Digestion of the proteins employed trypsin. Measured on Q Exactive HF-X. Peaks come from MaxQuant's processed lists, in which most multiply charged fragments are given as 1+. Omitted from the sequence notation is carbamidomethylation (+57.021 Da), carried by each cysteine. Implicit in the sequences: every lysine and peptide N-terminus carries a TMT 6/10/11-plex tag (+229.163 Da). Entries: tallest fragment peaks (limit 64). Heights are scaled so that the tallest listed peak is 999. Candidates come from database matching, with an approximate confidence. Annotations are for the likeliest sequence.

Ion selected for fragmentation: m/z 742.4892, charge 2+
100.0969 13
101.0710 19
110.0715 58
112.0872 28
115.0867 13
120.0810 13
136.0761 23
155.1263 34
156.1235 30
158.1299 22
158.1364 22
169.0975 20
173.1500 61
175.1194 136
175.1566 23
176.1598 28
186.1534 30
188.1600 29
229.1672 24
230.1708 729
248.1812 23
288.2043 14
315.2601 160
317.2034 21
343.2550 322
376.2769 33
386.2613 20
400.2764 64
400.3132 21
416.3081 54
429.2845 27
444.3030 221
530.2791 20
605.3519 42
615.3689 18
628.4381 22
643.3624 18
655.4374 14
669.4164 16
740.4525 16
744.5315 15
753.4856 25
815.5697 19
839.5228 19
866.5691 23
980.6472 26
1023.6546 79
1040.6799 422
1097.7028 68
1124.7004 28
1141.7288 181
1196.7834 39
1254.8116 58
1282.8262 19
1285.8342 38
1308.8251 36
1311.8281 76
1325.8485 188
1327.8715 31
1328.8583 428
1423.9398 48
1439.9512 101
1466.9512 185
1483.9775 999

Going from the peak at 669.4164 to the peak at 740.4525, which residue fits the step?
Peak-to-peak difference 71.0361; matches alanine (A), residue mass 71.0371.

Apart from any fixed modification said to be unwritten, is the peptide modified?
No, nothing to report.

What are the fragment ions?
101.0710: immonium Q, 112.0872: immonium R-NH3, 175.1194: y1, 230.1708: tag ion, 288.2043: y2, 315.2601: a1, 343.2550: b1, 416.3081: a2, 444.3030: b2, 628.4381: y3-NH3, 655.4374: b8++, 669.4164: b4, 740.4525: b5, 744.5315: y4, 753.4856: internal-PQAVK, 815.5697: y5, 839.5228: b6, 866.5691: internal-PQAVKI, 1023.6546: y7-NH3, 1040.6799: y7, 1124.7004: y8-NH3, 1141.7288: y8, 1196.7834: b7, 1483.9775: prec

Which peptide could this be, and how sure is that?
LTPQAVKIR (prob. 0.99)

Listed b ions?
b1, b2, b4, b5, b6, b7 and b8.